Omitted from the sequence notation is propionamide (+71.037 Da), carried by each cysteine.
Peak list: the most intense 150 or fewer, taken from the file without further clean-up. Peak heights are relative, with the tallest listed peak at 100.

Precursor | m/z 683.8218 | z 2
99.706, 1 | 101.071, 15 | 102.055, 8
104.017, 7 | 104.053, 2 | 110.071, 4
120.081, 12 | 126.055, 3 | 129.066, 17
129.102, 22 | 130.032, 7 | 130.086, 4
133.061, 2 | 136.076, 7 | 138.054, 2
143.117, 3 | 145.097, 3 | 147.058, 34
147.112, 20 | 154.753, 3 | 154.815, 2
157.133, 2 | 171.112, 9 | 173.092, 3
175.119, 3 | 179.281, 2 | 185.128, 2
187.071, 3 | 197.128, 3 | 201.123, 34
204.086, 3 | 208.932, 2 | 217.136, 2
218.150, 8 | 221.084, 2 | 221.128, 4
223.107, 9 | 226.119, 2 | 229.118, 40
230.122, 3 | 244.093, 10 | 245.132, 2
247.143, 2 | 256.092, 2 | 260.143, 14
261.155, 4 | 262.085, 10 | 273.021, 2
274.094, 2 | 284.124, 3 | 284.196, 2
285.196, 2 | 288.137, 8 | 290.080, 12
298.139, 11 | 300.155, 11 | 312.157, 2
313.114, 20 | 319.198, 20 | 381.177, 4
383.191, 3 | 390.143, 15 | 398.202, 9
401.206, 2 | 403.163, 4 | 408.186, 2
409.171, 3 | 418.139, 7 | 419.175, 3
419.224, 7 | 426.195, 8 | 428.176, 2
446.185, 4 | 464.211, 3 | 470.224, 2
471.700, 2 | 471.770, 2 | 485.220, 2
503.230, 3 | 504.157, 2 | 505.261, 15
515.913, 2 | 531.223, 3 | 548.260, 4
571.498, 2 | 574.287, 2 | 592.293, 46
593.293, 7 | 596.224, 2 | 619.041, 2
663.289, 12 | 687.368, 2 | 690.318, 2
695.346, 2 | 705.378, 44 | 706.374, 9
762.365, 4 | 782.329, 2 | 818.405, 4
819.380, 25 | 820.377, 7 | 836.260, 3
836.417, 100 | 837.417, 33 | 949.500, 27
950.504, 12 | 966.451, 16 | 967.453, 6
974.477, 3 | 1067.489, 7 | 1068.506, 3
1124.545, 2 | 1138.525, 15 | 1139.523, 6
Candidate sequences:
1. GADCIMLSGETAK - secure
Mods: only the fixed ones | Chemical formula: C55H95N15O21S2 | Precursor mass error: +1.6 ppm | Matched intensity: 55% | Cleavages seen: 10 of 12 | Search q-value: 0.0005 | Neutral mass: 1365.629 Da | Stretches of unproven order: G1-A2, G9-E10
Peaks accounted for: {"101.071": "a2", "102.055": "imm E", "104.053": "imm M", "129.066": "b2", "129.102": "y1-H2O", "130.086": "y1-NH3", "145.097": "TA-CO internal", "147.112": "y1", "173.092": "TA internal", "187.071": "AD internal", "201.123": "y2-NH3", "217.136": "IM-CO internal", "218.150": "y2", "244.093": "b3", "245.132": "IM internal", "262.085": "DC-CO internal", "288.137": "y6-NH3++", "290.080": "DC internal", "319.198": "y3", "390.143": "a4", "403.163": "DCI internal", "418.139": "b4", "419.175": "CIM internal", "503.230": "a5", "505.261": "y5", "531.223": "b5", "574.287": "y6-H2O", "592.293": "y6", "593.293": "y6 13C", "687.368": "y7-H2O", "705.378": "y7", "818.405": "y8-H2O", "836.417": "y8", "837.417": "y8 13C", "949.500": "y9", "950.504": "y9 13C"}

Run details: Biological source: Homo sapiens. Sample details: material: brain tissue, Brodmann area 39; extract: sarkosyl-insoluble fraction; clinical group: progressive supranuclear palsy. Peptides were produced with trypsin as the protease. Spectra were acquired by HCD fragmentation; the instrument was Q Exactive HF.